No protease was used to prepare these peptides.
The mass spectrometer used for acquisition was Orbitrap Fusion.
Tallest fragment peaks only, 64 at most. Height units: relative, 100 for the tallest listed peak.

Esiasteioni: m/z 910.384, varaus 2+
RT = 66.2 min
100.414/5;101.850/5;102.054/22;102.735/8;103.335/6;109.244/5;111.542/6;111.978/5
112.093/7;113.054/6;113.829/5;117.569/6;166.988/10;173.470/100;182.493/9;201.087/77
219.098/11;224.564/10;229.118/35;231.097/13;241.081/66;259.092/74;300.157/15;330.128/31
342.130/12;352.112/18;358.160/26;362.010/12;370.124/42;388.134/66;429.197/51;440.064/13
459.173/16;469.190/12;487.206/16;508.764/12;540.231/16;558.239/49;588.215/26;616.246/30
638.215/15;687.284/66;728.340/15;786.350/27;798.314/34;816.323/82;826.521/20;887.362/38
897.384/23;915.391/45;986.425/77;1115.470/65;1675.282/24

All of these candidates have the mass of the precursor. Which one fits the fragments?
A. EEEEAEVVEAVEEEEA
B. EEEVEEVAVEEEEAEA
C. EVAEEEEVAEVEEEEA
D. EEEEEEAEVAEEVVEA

C
Count the b and y ions that match: 7 for A, 6 for B, 10 for C and 3 for D.

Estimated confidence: confident
Peaks accounted for: 102.054: a1, 201.087: y2-H2O, 219.098: y2, 229.118: b2, 231.097: internal EE-CO, 241.081: internal EE-H2O, 259.092: internal EE, 300.157: b3, 330.128: y3-H2O, 358.160: internal EEV, 370.124: internal EEE-H2O, 388.134: internal EEE, 429.197: b4, 459.173: y4-H2O, 487.206: internal EEEV, 540.231: b5-H2O, 558.239: b5, 588.215: y5-H2O, 687.284: b6, 798.314: b7-H2O, 816.323: b7, 887.362: y8-H2O, 897.384: b8-H2O, 915.391: b8, 986.425: b9, 1115.470: b10